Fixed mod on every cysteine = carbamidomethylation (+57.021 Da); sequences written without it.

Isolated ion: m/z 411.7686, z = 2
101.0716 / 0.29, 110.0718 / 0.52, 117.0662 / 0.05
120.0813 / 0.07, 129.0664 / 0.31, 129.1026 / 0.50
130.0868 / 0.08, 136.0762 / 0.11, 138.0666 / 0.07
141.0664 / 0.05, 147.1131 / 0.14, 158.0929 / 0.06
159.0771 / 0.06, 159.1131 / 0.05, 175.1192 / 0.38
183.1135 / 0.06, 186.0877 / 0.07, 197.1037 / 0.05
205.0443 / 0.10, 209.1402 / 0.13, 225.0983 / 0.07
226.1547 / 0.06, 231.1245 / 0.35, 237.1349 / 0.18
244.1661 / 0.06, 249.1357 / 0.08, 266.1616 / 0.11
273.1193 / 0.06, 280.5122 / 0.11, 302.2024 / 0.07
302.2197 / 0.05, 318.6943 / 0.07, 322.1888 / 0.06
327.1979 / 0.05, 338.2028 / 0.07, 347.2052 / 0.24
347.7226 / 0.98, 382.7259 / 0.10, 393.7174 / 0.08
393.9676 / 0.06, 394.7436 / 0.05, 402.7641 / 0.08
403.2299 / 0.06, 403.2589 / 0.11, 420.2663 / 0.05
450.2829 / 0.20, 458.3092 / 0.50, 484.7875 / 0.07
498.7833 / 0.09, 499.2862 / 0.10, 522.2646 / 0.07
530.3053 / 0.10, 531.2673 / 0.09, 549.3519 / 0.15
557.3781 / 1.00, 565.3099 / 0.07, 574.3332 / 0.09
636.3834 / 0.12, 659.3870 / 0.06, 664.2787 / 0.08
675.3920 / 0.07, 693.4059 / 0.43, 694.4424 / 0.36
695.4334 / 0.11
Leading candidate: KHVGLLR
Probability: 95%
Modifications: none | Chemical formula: C37H67N13O8 | Share of listed intensity explained: 44% | From protein: Double-strand break repair protein MRE11 (MRE11, P49959) | Protein's organism: Homo sapiens | Neutral mass: 821.523 Da | Stretches of unproven order: G4-L6
Marked peaks:
y1 +R 175.1192
y4 +GLL 458.3092
y5 +V 557.3781
y6 +H 694.4424
y6(2+) 347.7226
b2 +KH 266.1616
y1-NH3 158.0929
b2-NH3 249.1357
p-H2O(2+) 402.7641
p-NH3(2+) 403.2589
int(HV-CO) 209.1402
int(HV) 237.1349
imm. H 110.0718

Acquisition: Source organism: Homo sapiens. The sample: strain: NB4; material: cells; genotype: BirA* ligase only (control); extract: neutravidin pulldown of biotinylated proteins; method: BioID, label-free DDA, Q Exactive HF-X. Proteolytic enzyme: trypsin. The technique used to fragment the peptides was HCD.